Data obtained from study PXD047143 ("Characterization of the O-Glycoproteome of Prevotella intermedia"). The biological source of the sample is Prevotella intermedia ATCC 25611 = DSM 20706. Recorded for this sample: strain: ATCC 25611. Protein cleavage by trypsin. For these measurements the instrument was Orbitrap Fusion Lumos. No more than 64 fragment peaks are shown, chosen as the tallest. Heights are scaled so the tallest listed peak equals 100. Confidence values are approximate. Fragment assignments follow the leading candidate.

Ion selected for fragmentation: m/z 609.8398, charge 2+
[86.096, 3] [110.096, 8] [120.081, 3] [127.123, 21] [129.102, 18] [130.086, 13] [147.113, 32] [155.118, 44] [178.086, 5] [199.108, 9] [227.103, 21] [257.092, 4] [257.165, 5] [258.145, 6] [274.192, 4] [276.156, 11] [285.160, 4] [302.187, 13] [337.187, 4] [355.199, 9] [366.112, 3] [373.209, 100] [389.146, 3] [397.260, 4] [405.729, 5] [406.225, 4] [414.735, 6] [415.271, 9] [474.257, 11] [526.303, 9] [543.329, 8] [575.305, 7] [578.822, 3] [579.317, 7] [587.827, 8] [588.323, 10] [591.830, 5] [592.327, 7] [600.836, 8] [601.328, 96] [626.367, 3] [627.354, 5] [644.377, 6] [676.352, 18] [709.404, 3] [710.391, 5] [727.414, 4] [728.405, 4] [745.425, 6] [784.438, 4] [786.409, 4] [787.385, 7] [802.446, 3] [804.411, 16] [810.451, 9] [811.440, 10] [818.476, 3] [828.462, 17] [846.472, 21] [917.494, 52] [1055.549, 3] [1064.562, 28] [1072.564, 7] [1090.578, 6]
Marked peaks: 86.096 is imm. L/I, 120.081 is imm. F, 127.123 is a1, 129.102 is y1-H2O, 130.086 is y1-NH3, 147.113 is y1, 155.118 is b1, 199.108 is internal-TP, 227.103 is internal-PE, 258.145 is y2-H2O, 274.192 is a2, 276.156 is y2, 285.160 is b2-NH3, 302.187 is b2, 355.199 is y3-H2O, 373.209 is y3, 397.260 is b3-H2O, 414.735 is b7-H2O++, 415.271 is b3, 474.257 is y4, 526.303 is b4-NH3, 543.329 is b4, 575.305 is y5, 600.836 is precursor-H2O++, 601.328 is precursor-NH3++, 626.367 is b5-H2O, 627.354 is b5-NH3, 644.377 is b5, 676.352 is y6, 727.414 is b6-H2O, 728.405 is b6-NH3, 745.425 is b6, 787.385 is y7-NH3, 804.411 is y7, 818.476 is a7, 828.462 is b7-H2O, 846.472 is b7, 917.494 is y8, 1055.549 is b9-NH3, 1064.562 is y9, 1072.564 is b9
Top candidate: (+26.02)-KFLQTTTPEK
Match confidence: strong
Monoisotopic mass: 1217.6656 Da
Precursor mass error: -0.4 ppm
Explained intensity: 84%
Bond coverage: 9 of 9